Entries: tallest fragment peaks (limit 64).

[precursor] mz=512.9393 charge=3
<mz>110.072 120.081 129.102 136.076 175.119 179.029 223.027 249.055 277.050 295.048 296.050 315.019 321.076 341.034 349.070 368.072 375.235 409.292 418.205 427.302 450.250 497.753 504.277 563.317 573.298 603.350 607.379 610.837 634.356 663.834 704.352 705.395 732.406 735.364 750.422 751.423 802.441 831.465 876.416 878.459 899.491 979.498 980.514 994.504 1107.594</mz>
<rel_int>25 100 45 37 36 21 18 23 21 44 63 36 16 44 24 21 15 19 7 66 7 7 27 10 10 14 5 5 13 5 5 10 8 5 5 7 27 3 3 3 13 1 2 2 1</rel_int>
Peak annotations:
ion	m/z
y(1)	175.12
y(3)	375.24
y(5)	563.32
y(6)	634.36
y(7)	705.40
y(8)	802.44
y(9)	899.49
y(9)^2	450.25
b(8)	735.36
Putative peptide: EGPSLGPPPAASTLSR
Probability: 90%
Modified residues: none
Explained intensity: 15%
Cleavages seen: 7 of 15
Protein: E3 ubiquitin-protein ligase BRE1B (Rnf40, Q3U319)
Taxon: Mus musculus
Observed mass: 1535.796 Da

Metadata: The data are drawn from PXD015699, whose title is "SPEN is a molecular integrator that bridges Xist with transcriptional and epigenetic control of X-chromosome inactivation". Species: Mus musculus. Sample details: material: nuclear extract; extract: GFP-trap immunoprecipitate. Proteins were cut into peptides with trypsin. The mass spectrometer used was Q Exactive HF-X, with HCD as the fragmentation method.